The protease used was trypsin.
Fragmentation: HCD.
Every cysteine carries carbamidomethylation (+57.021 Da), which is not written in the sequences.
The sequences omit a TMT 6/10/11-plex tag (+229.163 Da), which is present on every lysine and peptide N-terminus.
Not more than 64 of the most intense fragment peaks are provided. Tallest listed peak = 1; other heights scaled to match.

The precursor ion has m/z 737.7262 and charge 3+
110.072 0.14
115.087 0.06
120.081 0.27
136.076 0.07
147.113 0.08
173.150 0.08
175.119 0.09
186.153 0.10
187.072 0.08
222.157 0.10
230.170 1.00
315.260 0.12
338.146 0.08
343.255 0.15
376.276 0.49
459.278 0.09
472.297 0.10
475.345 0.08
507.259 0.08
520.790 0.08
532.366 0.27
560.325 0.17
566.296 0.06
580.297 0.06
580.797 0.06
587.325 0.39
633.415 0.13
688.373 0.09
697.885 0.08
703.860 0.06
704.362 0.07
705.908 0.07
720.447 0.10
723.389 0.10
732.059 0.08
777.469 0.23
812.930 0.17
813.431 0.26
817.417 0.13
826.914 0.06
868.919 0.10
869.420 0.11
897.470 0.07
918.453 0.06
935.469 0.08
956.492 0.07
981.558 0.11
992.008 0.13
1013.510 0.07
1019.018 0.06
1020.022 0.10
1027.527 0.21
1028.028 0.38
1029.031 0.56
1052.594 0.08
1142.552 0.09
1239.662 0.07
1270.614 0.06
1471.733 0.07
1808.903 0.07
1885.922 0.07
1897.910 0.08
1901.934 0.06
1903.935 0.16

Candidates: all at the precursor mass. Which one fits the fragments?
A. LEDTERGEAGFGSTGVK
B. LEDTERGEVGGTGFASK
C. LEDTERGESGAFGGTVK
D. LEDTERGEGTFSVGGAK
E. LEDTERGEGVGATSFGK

Answer: A
Matched b and y fragment ions: 18 for A, 11 for B, 14 for C, 11 for D and 11 for E.

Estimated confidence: 99%
Identified fragments: 230.170 [intact tag] | 376.276 [y1] | 587.325 [b3] | 532.366 [y3] | 120.081 [Imm-F] | 813.431 [y14(2+) iso1] | 777.469 [y6] | 812.930 [y14(2+)] | 343.255 [b1] | 633.415 [y4] | 817.417 [b5] | 315.260 [a1] | 869.420 [b15(2+) iso1] | 981.558 [y8] | 472.297 [b2] | 720.447 [y5] | 868.919 [b15(2+)] | 1142.552 [b8-NH3] | 688.373 [b4] | 507.259 [b7-NH3(2+)] | 1052.594 [y9] | 697.885 [y12(2+)] | 732.059 [precursor-NH3(3+)] | 475.345 [y2] | 187.072 [int(GE)] | 1013.510 [b7-NH3] | 956.492 [b6-NH3] | 580.797 [b8(2+) iso1] | 580.297 [b8(2+)] | 1270.614 [b10-NH3] | 918.453 [b16(2+)]